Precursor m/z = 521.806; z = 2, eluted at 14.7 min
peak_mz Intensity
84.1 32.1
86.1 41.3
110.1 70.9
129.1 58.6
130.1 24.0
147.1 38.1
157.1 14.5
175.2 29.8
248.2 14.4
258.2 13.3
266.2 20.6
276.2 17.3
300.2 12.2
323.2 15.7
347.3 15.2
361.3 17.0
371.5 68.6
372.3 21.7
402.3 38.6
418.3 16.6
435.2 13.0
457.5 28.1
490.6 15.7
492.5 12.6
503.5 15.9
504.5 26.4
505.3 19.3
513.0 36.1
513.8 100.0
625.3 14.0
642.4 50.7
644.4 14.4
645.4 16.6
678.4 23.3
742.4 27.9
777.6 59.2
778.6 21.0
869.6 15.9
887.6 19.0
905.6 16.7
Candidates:
* HKVFLAAEK (99%)
Theoretical neutral mass: 1041.5971 Da | Backbone bonds with an ion: 6 of 8 | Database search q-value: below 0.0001 | Protein match: Uncharacterized protein (TGME49_314080, A0A125YNQ9) | Organism: Toxoplasma gondii | Precursor neutral mass: 1041.597 Da | Residues whose order the peaks leave open: F4-L5
Peak assignments: 86.1 immonium L/I, 129.1 y(1)-H2O, 147.1 y(1), 248.2 b(2)-H2O, 258.2 y(2)-H2O, 266.2 b(2), 276.2 y(2), 347.3 b(3)-H2O or y(3), 418.3 y(4), 513.0 p-H2O^2, 625.3 b(5), 678.4 y(6), 777.6 y(7), 778.6 y(7) M+1, 887.6 y(8)-H2O, 905.6 y(8)

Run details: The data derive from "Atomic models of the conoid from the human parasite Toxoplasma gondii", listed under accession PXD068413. The analysed material came from Toxoplasma gondii. Digestion: trypsin. For these measurements the instrument was Orbitrap Eclipse. Fragments were measured at unit resolution, so match them within 0.5 m/z.